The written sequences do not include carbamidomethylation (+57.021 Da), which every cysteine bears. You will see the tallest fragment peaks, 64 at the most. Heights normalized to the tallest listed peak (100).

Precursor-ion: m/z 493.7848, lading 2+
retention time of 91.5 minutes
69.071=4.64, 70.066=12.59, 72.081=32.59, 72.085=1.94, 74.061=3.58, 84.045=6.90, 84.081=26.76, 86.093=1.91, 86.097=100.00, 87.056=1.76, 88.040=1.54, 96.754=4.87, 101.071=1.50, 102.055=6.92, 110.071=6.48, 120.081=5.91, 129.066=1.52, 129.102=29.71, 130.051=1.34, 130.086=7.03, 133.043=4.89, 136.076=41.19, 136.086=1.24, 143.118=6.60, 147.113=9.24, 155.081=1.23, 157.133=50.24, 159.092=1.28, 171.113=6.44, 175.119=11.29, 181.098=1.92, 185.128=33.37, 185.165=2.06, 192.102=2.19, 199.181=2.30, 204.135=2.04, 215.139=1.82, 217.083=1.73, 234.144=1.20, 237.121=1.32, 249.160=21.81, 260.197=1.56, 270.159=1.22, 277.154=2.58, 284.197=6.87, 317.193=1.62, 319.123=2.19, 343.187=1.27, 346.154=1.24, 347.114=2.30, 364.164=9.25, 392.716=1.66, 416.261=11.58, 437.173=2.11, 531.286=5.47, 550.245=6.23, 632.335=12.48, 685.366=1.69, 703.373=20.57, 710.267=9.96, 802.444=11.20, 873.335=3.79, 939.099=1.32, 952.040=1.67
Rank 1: AIVATDVAAR
Probability correct: 99%
Modifications: none | Precursor error: -0.6 ppm | Share of listed intensity explained: 55% | Bonds covered: 7 of 9 | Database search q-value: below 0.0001 | From protein: RNA helicase (TRIADDRAFT_55837, B3RW01) | Residues: 378-387 | Observed mass: 985.555 Da
Identified fragments: 175.119 (y1 +R), 317.193 (y3 +AA), 416.261 (y4 +V), 531.286 (y5 +D), 632.335 (y6 +T), 703.373 (y7 +A), 802.444 (y8 +V), 185.128 (b2 +AI), 284.197 (b3 +V), 685.366 (y7-H2O), 343.187 (y7-H2O^2), 392.716 (y8-H2O^2), 157.133 (a2), 143.118 (internal-VA-CO), 171.113 (internal-VA), 217.083 (internal-TD), 72.081 (imm. V), 74.061 (imm. T), 86.097 (imm. L/I), 88.040 (imm. D)

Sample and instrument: Species of origin: Trichoplax sp. H2. Conditions of this sample: material: whole animals. The sample was digested using trypsin. Acquired on Q Exactive with HCD.